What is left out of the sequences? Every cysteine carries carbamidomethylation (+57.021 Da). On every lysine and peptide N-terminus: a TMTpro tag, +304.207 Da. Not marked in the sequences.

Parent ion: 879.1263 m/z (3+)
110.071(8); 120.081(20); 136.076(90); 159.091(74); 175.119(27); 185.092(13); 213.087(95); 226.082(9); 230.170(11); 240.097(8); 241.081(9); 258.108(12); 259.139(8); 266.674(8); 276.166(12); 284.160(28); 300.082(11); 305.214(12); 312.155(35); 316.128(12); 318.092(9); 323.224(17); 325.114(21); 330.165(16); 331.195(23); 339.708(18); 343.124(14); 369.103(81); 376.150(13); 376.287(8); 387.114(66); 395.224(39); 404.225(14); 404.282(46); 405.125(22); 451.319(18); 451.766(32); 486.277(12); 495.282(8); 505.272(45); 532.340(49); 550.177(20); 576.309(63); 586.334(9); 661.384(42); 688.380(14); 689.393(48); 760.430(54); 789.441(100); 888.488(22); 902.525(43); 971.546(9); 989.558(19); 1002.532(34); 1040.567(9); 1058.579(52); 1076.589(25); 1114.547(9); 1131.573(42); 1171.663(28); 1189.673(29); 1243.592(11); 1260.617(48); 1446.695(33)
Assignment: VQEQLSSLWEENQALATQTR - 99%
Modified residues: only the fixed ones; Error: -0.1 ppm; Cleavages seen: 19 of 19; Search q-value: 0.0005; Species: Homo sapiens; Observed mass: 2634.357 Da; Order taken from the database: none
Fragment matches: 159.09 immonium W | 175.12 y1 | 240.10 int(QE-H2O) | 258.11 int(QE) | 259.14 y2-NH3 | 276.17 y2 | 305.21 whole tag | 316.13 int(WE) | 376.29 a1 | 404.23 y3 | 404.28 b1 | 505.27 y4 | 532.34 b2 | 576.31 y5 | 661.38 b3 | 689.39 y6 | 760.43 y7 | 789.44 b4 | 888.49 y8 | 902.53 b5 | 971.55 b6-H2O | 989.56 b6 | 1002.53 y9 | 1058.58 b7-H2O | 1076.59 b7 | 1114.55 y10-NH3 | 1131.57 y10 | 1171.66 b8-H2O | 1189.67 b8 | 1243.59 y11-NH3 | 1260.62 y11 | 1446.70 y12

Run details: The sample under study is from Homo sapiens. Cleavage enzyme: trypsin. Mass spectrometer Orbitrap Exploris 480, fragmentation HCD.